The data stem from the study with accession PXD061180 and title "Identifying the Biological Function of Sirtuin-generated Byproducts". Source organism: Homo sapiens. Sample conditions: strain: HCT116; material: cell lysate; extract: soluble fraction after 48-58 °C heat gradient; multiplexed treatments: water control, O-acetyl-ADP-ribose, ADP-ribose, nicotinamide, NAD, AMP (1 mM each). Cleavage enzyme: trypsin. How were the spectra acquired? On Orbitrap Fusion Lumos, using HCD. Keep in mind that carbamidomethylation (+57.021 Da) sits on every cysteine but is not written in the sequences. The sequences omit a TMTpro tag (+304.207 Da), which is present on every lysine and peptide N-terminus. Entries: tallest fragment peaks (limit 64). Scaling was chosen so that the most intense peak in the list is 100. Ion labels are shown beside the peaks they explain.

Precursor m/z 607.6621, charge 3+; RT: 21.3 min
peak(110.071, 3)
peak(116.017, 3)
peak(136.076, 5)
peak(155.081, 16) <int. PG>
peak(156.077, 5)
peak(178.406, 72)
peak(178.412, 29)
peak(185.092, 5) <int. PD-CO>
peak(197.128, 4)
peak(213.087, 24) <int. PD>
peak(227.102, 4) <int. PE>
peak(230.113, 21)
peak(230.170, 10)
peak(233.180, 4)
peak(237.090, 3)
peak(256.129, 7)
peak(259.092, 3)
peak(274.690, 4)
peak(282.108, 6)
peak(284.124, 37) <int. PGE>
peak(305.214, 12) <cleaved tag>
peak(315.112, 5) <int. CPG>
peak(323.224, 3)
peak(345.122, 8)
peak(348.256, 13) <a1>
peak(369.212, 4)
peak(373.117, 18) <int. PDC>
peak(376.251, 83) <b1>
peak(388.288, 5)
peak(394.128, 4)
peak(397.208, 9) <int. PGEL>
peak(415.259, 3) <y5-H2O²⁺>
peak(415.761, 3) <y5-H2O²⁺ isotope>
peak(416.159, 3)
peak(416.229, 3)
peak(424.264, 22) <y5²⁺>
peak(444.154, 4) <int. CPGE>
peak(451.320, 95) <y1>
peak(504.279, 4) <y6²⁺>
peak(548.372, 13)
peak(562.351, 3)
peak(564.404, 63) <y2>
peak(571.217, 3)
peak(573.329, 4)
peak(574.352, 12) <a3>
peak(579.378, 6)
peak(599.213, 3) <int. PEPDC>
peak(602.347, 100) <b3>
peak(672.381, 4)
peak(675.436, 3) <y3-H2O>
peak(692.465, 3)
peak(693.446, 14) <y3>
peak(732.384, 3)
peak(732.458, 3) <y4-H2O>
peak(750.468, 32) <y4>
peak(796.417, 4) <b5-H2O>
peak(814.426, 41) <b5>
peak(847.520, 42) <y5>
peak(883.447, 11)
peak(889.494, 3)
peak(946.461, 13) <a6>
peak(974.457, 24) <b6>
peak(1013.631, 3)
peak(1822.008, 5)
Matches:
* APEPDCPGELK	99%
Modified residues: only the fixed ones; Chemical formula: C67[13C]14H131N15[15N]4O25S; Calculated mass: 1819.9635 Da; Error: +0.5 ppm; Explained intensity: 73%; Protein match: Uncharacterized protein C6orf132 (C6orf132, Q5T0Z8); Position in protein: 357-367; Species: Homo sapiens; Residues whose order the peaks leave open: P2-E3, P4-D5